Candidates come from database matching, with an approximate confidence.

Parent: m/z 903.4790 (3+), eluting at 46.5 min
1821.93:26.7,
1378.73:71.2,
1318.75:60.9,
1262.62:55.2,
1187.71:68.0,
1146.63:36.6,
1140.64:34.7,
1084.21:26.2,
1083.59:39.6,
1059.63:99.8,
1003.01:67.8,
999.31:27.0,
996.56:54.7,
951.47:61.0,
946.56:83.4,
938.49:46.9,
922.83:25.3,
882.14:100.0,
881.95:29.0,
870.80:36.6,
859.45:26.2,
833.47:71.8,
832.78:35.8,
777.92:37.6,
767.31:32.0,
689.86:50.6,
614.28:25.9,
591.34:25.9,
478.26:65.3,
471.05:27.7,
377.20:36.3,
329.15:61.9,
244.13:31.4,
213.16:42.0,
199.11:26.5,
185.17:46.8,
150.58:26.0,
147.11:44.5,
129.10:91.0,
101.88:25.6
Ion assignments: 147.11 -> y1 +K, 377.20 -> y3 +TE, 478.26 -> y4 +T, 591.34 -> y5 +I, 833.47 -> y7 +EI, 946.56 -> y8 +L, 1059.63 -> y9 +L, 1187.71 -> y10 +Q, 1318.75 -> y11 +M, 996.56 -> y17(2+), 1146.63 -> y19(2+) +HY, 213.16 -> b2 +VI, 951.47 -> b8, 1262.62 -> b11 +PVD, 881.95 -> b15(2+), 938.49 -> b16(2+) +L, 1003.01 -> b17(2+) +E, 129.10 -> y1-H2O, 185.17 -> a2, 882.14 -> p-CH4SO(3+)
Rank 1: VIGM(ox)HYFSPVDKMQLLEIITTEK, very high, 99%
Modifications: oxidation on M4
Elemental formula: C123H198N28O36S2
Calculated mass: 2707.3965 Da
Bond coverage: 15 of 22
Taxon: Homo sapiens
Stretches of unproven order: V1-I2, G3-M4, H5-Y6, F7-S8, P9-D11, T21-E22

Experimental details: The sample analysed here came from Homo sapiens. For digestion, trypsin was used. Ions fragmented via HCD.